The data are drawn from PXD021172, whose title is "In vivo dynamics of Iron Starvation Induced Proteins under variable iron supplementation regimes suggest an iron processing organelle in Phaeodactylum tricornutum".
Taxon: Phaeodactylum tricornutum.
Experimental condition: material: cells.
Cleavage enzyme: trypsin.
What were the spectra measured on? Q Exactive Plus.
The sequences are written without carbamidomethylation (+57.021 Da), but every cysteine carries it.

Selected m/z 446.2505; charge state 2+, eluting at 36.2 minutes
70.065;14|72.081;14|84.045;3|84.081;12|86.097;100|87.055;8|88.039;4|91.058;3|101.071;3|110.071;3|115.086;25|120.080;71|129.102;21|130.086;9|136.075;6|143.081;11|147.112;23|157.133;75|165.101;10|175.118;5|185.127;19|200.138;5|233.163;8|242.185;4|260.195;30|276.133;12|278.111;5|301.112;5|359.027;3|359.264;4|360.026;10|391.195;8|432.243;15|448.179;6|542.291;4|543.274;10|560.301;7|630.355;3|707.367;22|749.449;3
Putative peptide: ALFQGDLK
Confidence: 0.99
Error: +0.3 ppm
Intensity explained: 76%
Protein's organism: Phaeodactylum tricornutum
Interpreted peaks: immonium Q-NH3 (84.045), immonium K-NH3 (84.081), immonium L/I (86.097), immonium D (88.039), immonium Q (101.071), immonium F (120.080), y1-H2O (129.102), y1-NH3 (130.086), y1 (147.112), a2 (157.133), b2 (185.127), y2-H2O (242.185), y2 (260.195), internal FQ (276.133), internal QGD (301.112), y4 (432.243), internal FQGD (448.179), y5-H2O (542.291), y5-NH3 (543.274), y5 (560.301), y6 (707.367)